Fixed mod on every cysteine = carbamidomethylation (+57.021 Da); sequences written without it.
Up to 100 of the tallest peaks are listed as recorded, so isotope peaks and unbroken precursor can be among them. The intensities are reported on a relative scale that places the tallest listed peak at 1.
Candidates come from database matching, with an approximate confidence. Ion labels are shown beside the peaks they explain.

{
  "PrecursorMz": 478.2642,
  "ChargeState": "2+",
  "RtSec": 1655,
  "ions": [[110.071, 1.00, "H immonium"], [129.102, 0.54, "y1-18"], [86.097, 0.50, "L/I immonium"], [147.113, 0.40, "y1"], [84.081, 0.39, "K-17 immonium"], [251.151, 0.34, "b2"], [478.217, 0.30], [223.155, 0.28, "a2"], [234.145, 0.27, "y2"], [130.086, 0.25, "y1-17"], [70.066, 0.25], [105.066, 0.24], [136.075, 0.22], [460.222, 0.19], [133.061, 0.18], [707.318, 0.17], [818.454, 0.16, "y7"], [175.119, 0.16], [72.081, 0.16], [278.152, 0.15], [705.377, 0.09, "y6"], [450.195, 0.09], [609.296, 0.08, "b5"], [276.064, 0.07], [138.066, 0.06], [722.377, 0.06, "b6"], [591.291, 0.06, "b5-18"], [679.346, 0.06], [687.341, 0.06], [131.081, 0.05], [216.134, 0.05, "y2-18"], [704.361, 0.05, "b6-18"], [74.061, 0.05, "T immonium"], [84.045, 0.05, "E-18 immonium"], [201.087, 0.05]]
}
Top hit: HLEQTLSK
Posterior probability: 99%
Close rivals: none
Elemental formula: C41H70N12O14
Matched intensity: 65%
Cleavages seen: 5 of 7
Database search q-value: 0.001
Measured neutral mass: 954.514 Da
Cleavage: one end was not made by the enzyme
Stretches of unproven order: E3-T5

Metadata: The protease here was trypsin. Analysis was carried out on Q Exactive Plus.